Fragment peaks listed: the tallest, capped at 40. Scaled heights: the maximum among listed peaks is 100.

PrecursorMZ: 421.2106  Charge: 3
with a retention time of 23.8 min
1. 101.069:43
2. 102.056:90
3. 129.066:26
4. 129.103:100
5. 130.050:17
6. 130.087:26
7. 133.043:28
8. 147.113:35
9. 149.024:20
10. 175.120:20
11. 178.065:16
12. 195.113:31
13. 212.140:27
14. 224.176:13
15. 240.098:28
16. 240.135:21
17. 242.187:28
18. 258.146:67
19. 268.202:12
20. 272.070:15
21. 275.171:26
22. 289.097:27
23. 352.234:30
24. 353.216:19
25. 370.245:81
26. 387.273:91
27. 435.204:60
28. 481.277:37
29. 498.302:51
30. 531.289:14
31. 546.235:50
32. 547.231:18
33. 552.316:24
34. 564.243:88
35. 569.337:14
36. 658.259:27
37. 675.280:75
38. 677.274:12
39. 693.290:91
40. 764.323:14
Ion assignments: imm. E (102.056) | y1-H2O (129.103) | y1-NH3 (130.087) | imm. C(cam) (133.043) | y1 (147.113) | b2-H2O (224.176) | b2 (242.187) | y2-NH3 (258.146) | y2 (275.171) | internal C(cam)Q (289.097) | b3-H2O (352.234) | b3-NH3 (353.216) | b3 (370.245) | y3 (435.204) | b4-NH3 (481.277) | b4 (498.302) | y4-H2O (546.235) | b5-NH3 (552.316) | y4 (564.243) | b5 (569.337) | y5-H2O (675.280) | y5 (693.290) | y6 (764.323)
Top hit: KLQQAEEC(cam)QK (99%)
Formula: C51H88N16O19S | Monoisotopic mass: 1260.6132 Da | Matched intensity: 71% | Measured neutral mass: 1260.610 Da

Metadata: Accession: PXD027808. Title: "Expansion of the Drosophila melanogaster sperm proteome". The sample originates from Drosophila melanogaster. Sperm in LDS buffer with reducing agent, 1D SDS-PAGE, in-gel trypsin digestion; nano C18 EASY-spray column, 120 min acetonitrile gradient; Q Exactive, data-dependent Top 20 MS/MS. Experimental condition: strain: w1118; material: sperm from seminal vesicles; time: 7 days old; medium: cornmeal medium. Cleaved with trypsin. Note that the instrument was Q Exactive.